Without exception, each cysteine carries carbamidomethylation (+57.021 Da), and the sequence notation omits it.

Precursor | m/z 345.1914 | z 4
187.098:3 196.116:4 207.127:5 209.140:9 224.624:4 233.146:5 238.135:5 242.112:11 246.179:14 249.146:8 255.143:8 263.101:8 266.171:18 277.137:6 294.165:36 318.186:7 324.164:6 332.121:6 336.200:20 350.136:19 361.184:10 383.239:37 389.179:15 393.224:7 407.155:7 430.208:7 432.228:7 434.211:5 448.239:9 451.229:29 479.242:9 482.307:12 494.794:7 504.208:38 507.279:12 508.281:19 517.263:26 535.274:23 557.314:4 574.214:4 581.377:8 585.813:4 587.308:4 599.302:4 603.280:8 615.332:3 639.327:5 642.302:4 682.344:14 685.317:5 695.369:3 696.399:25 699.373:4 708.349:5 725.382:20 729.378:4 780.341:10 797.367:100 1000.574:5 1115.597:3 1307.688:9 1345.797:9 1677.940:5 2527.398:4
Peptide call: RHPGSFDVVHVK
Conf.: 0.99
Precursor error: +3.7 ppm; Matched intensity: 69%; Order taken from the database: R1-H2, V11-K12
Peak labels:
* 196.116 = b(3)²⁺
* 224.624 = b(4)²⁺
* 233.146 = y(4)-NH3²⁺
* 242.112 = internal-PGS
* 246.179 = y(2)
* 263.101 = internal-FD
* 266.171 = a(2)
* 277.137 = b(2)-NH3
* 294.165 = b(2)
* 332.121 = internal-SFD-H2O
* 336.200 = internal-VVH
* 350.136 = internal-SFD
* 383.239 = y(3)
* 389.179 = internal-PGSF
* 407.155 = internal-GSFD
* 448.239 = b(4)
* 451.229 = internal-DVVH
* 482.307 = y(4)
* 504.208 = internal-PGSFD
* 507.279 = a(5)
* 517.263 = b(5)-H2O
* 535.274 = b(5)
* 581.377 = y(5)
* 603.280 = internal-PGSFDV
* 682.344 = b(6)
* 696.399 = y(6)
* 780.341 = b(7)-NH3
* 797.367 = b(7)

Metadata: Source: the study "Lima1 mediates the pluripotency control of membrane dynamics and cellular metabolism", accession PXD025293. This one is from Mus musculus. Sample conditions: treatment: proximity-dependent biotinylation of Lima1 interactors; extract: anti-biotin antibody enrichment of biotinylated peptides. The protein sample was treated with trypsin for digestion. MS used: timsTOF Pro. The peak lists were processed by MaxQuant, which moves fragments of known charge to their 1+ m/z.